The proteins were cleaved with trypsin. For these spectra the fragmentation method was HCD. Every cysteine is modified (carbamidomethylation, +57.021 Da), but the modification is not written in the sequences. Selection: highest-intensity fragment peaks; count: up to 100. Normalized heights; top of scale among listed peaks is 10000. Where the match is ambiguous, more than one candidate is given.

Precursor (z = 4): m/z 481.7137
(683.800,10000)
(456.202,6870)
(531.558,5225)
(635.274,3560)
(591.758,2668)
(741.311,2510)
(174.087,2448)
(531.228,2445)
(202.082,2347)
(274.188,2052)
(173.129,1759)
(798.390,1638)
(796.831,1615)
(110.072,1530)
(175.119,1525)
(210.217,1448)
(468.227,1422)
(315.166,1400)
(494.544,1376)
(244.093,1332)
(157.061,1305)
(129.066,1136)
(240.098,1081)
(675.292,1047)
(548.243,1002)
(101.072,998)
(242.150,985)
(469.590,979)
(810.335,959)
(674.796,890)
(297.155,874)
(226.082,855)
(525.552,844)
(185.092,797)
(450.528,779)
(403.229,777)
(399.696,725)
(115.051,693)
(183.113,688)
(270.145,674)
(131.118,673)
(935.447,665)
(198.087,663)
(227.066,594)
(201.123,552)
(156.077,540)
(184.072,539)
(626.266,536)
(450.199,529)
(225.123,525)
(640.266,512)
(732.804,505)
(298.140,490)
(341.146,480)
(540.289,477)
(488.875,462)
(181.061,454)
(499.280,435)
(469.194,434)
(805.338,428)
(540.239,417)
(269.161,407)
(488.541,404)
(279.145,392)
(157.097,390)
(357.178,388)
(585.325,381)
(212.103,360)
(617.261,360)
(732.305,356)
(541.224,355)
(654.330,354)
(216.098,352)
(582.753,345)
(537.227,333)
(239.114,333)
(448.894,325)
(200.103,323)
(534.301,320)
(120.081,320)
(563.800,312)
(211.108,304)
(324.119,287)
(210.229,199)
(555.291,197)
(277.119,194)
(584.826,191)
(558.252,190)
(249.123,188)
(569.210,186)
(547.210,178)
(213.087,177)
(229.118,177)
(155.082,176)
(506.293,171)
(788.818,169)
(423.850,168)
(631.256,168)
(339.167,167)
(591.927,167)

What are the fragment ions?
- y12^2, 683.80
- y12^3, 456.20
- y11^2, 635.27
- y10^2, 591.76
- y13^2, 741.31
- a2, 174.09
- b2, 202.08
- y2, 274.19
- internal-SL-CO, 173.13
- y7, 798.39
- y14-NH3^2, 796.83
- Imm-H, 110.07
- y1, 175.12
- y8^2, 468.23
- b3, 315.17
- y13^3, 494.54
- internal-QD, 244.09
- y12-NH3^2, 675.29
- y9^2, 548.24
- Imm-Q, 101.07
- internal-LQ, 242.15
- y12-H2O^2, 674.80
- b3-H2O, 297.16
- internal-PS, 185.09
- y3, 403.23
- y7^2, 399.70
- internal-SL-H2O, 183.11
- y8, 935.45
- internal-SL, 201.12
- b2-H2O, 184.07
- y11-H2O^2, 626.27
- y13-NH3^2, 732.80
- b3-NH3, 298.14
- internal-QDP, 341.15
- y4, 540.29
- y14^2, 805.34
- b5-H2O, 540.24
- internal-PS-CO, 157.10
- internal-LQD, 357.18
- y13-H2O^2, 732.31
- b5-NH3, 541.22
- y5, 654.33
- internal-QD-CO, 216.10
- y10-H2O^2, 582.75
- y14^3, 537.23
- internal-EV-H2O, 211.11
- b5, 558.25
- internal-PSSCH, 569.21
- internal-DP, 213.09
- internal-EV, 229.12
- y11^3, 423.85

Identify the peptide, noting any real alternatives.
NSLQDPSSCHGSNHEVR, 0.99

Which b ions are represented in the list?
b2, b3 and b5.

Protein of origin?
Lysine-specific demethylase 7A (KDM7A, Q6ZMT4), residues 764 to 780.

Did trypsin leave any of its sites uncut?
None.

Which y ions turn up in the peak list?
y1, y2, y3, y4, y5, y7, y8, y9, y10, y11, y12, y13 and y14.